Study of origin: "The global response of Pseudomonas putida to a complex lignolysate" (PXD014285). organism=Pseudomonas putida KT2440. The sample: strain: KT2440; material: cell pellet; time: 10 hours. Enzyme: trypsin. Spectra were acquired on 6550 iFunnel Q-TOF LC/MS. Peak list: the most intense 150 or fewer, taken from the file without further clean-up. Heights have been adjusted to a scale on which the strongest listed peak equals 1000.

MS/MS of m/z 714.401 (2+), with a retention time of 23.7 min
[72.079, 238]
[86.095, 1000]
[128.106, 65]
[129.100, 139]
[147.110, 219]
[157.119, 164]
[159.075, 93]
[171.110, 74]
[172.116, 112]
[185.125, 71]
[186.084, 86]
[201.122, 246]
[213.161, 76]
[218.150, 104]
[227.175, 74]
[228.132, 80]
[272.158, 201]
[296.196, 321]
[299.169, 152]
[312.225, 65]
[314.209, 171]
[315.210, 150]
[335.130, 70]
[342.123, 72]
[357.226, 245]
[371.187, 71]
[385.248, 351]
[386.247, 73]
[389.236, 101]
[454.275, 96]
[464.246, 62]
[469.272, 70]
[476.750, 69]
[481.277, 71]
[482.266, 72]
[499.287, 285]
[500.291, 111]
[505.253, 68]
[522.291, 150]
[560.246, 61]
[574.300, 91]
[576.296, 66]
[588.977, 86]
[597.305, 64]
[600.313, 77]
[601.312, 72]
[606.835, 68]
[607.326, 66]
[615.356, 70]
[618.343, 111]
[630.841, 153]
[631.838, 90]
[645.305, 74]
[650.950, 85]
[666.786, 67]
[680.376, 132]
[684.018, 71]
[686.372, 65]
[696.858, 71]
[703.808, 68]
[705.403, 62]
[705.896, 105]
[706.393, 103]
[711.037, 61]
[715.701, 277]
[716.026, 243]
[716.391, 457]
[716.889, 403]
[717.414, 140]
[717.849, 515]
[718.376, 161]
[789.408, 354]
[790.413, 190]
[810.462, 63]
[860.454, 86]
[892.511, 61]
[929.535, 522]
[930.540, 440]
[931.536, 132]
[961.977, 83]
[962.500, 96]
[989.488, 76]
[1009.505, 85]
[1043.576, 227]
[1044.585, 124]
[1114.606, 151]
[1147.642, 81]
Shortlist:
  LSLANPTIQTLEK - moderate, 80%
  LSLANPTIQTIEK - very weak, 20%
Precursor neutral mass: 1426.787 Da
Explained peaks, taking the likeliest candidate:
mz,ion
86.10,imm(L/I)
147.11,y1
201.12,b2
272.16,int. SLA
296.20,b3-H2O
299.17,int. LAN
314.21,b3
385.25,b4
389.24,y3
481.28,b5-H2O
482.27,b5-NH3
499.29,b5
500.29,b5 M+1
522.29,y9++
618.34,y5
705.40,precursor-H2O++
705.90,precursor-NH3++
706.39,precursor-NH3++ M+1
810.46,b8
929.54,y8
930.54,y8 M+1
931.54,y8 M+2
1043.58,y9
1044.59,y9 M+1
1114.61,y10